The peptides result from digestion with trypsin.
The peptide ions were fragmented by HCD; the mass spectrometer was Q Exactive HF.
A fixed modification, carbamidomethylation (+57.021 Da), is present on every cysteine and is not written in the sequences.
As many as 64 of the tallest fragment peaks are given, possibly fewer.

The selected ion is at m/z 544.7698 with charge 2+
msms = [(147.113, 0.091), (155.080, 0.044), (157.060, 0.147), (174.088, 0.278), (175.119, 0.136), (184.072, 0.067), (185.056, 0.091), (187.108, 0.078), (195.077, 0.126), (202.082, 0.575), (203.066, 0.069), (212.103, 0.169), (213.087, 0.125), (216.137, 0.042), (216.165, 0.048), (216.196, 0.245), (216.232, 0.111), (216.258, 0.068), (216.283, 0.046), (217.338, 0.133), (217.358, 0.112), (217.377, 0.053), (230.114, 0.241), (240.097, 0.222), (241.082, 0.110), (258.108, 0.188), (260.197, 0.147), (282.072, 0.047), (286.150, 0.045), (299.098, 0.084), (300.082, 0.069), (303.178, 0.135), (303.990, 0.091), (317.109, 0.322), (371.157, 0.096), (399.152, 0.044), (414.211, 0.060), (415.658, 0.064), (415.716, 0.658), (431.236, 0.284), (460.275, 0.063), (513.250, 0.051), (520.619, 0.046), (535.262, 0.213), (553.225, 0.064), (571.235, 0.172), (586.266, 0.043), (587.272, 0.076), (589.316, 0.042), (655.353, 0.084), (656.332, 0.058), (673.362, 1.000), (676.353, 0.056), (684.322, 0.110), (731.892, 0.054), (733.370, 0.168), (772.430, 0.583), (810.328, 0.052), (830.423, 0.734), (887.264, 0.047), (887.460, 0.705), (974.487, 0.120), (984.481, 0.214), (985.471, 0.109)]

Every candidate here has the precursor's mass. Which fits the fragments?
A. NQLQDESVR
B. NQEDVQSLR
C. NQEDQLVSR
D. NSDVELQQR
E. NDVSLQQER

It's D: NSDVELQQR. Matching b and y ions: 2 for A, 2 for B, 2 for C, 9 for D and 3 for E.

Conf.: near certain, 99%
Peak identities: 175.119 is y1 | 303.178 is y2 | 431.236 is y3 | 673.362 is y5 | 772.430 is y6 | 887.460 is y7 | 974.487 is y8 | 202.082 is b2 | 317.109 is b3 | 286.150 is y2-NH3 | 414.211 is y3-NH3 | 655.353 is y5-H2O | 656.332 is y5-NH3 | 184.072 is b2-H2O | 185.056 is b2-NH3 | 299.098 is b3-H2O | 300.082 is b3-NH3 | 399.152 is b4-NH3 | 174.088 is a2 | 203.066 is internal-SD